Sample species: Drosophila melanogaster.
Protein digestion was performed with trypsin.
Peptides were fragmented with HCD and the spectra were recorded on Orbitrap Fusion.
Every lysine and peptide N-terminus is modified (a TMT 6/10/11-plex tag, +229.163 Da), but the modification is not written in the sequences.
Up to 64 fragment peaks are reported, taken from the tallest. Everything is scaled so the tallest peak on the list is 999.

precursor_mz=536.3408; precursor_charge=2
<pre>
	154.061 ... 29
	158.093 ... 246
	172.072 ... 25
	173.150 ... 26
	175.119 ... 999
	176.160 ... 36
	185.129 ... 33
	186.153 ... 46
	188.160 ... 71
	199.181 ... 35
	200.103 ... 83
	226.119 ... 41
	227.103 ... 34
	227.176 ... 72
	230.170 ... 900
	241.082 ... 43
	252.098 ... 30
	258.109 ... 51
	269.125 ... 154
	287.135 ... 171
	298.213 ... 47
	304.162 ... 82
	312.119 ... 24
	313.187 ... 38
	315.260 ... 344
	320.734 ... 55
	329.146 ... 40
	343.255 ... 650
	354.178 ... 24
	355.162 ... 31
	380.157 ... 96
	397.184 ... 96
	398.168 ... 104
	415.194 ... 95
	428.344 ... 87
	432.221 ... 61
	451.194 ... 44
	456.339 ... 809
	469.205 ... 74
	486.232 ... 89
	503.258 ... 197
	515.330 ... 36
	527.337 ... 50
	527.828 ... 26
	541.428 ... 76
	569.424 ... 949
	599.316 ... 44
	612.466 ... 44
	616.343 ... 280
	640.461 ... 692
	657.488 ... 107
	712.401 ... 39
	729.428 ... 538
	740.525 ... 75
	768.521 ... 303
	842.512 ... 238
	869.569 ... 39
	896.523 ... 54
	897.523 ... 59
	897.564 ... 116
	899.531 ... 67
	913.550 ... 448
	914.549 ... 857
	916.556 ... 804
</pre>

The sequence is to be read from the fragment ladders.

Precursor m/z 536.3408, charge 2+, neutral mass 1070.667 Da.

The y ladder begins at 19.018 (water plus a proton) and is read from the C-terminus:
y1 175.119: +156.101 = R
y2 304.162: +129.043 = E
y3 432.221: +128.059 = Q
y4 503.258: +71.037 = A
y5 616.343: +113.085 = L/I
y6 729.428: +113.085 = L/I
Gap from the last y ion to MH+: 342.25 = L/I with the terminal +229.16

b series, reading in from the N-terminus, initial value a proton (1.007):
b1 343.255: +342.248 = L/I with the terminal +229.16
b2 456.339: +113.084 = L/I
b3 569.424: +113.085 = L/I
b4 640.461: +71.037 = A
b5 768.521: +128.060 = Q
b6 897.564: +129.043 = E
From the last b ion to the whole peptide (MH+ - H2O): 156.10 = R

We match the spectrum to LLLAQER, calculated mass 1070.665 Da. Caveat: nothing in these steps tells L from I.

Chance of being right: 0.99
Identified fragments:
* 158.093 = y1-NH3+
* 175.119 = y1+
* 185.129 = internal LA
* 199.181 = internal LL-CO
* 200.103 = internal AQ
* 227.176 = internal LL
* 230.170 = tag ion
* 258.109 = internal QE
* 287.135 = y2-NH3+
* 298.213 = internal LLA
* 304.162 = y2+
* 313.187 = internal LAQ
* 315.260 = a1+
* 329.146 = internal AQE
* 343.255 = b1+
* 415.194 = y3-NH3+
* 428.344 = a2+
* 432.221 = y3+
* 456.339 = b2+
* 486.232 = y4-NH3+
* 503.258 = y4+
* 527.337 = precursor-H2O++
* 527.828 = precursor-NH3++
* 541.428 = a3+
* 569.424 = b3+
* 599.316 = y5-NH3+
* 612.466 = a4+
* 616.343 = y5+
* 640.461 = b4+
* 712.401 = y6-NH3+
* 729.428 = y6+
* 740.525 = a5+
* 768.521 = b5+
* 869.569 = a6+
* 897.564 = b6+